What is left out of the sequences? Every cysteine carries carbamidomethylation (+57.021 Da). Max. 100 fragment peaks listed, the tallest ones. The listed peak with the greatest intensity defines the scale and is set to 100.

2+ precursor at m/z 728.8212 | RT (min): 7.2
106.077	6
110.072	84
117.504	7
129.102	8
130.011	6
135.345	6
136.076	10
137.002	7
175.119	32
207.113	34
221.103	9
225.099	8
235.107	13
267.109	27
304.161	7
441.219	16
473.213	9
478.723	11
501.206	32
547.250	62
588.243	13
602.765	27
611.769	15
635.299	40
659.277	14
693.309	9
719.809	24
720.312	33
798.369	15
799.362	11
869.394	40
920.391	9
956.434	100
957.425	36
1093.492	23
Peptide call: AYEHSAYGHHER
Estimated probability: 99%
Close rivals: n/a
Monoisotopic mass: 1455.6280 Da; Matched intensity: 87%; Bond coverage: 10 of 11; Protein match: Msx2-interacting protein (SPEN, Q96T58); Observed mass: 1455.628 Da; Order not shown by the fragments: G8-H9
Peak labels: y1 (175.119), y2 (304.161), y3 (441.219), y5 (635.299), y6 (798.369), y7 (869.394), y8 (956.434), y8²⁺ (478.723), y9 (1093.492), y9²⁺ (547.250), y10²⁺ (611.769), y11²⁺ (693.309), b2 (235.107), b4 (501.206), b5 (588.243), b6 (659.277), y10-H2O²⁺ (602.765), a2 (207.113), a4 (473.213), precursor-H2O²⁺ (719.809), precursor-NH3²⁺ (720.312), internal-HS (225.099), internal-EH (267.109), Imm-H (110.072), Imm-Y (136.076)

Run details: The sample under study is from Homo sapiens. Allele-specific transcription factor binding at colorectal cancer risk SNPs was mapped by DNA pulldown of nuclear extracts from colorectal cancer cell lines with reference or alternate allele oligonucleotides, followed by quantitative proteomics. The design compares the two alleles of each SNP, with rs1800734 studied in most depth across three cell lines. The sample: strain: LoVo. Proteolysis: trypsin. Fragmentation | HCD.